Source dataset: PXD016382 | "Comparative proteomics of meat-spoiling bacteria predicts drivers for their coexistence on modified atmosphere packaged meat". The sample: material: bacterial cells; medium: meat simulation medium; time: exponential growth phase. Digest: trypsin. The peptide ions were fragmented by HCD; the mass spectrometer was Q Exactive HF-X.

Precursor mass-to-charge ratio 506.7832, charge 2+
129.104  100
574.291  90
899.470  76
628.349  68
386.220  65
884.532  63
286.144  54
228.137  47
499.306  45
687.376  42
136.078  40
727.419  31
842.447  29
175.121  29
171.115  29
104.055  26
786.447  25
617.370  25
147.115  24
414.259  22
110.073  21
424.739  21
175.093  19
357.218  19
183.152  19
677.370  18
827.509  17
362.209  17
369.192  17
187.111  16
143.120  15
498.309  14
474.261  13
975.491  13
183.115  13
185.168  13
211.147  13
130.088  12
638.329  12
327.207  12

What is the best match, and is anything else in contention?
IGDVEIPNR (prob. 0.99)

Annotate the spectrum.
143.120 a2+
171.115 b2+
175.121 y1+
286.144 b3+
369.192 y3-NH3+
386.220 y3+
499.306 y4+
628.349 y5+
727.419 y6+
842.447 y7+
899.470 y8+